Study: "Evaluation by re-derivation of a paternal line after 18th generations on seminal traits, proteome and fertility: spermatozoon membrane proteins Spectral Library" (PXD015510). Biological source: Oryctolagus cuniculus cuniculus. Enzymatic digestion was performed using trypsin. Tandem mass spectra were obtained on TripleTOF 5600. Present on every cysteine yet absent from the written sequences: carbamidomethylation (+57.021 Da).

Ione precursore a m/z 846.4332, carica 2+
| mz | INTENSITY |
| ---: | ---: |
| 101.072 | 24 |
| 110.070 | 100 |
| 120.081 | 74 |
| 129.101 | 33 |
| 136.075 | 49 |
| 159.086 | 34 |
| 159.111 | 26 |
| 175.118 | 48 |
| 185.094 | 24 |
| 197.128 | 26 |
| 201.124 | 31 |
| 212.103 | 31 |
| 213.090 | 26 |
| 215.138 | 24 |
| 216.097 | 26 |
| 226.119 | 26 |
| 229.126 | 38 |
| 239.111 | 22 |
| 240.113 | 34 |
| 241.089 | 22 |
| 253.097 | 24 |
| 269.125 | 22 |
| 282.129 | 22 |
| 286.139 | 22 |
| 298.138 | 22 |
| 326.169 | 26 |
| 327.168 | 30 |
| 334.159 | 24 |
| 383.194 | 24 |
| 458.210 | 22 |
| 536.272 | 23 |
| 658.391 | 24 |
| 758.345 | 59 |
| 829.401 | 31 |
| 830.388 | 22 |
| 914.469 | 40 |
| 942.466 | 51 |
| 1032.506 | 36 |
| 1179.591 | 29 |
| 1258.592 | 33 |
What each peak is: 120.081: Imm-F; 159.111: a(2); 175.118: y(1); 758.345: b(7); 914.469: a(9); 942.466: b(9); 1032.506: y(8)-NH3
Suggested sequence: SVNGREDAIWEFLR [low]
Neutral mass: 1690.852 Da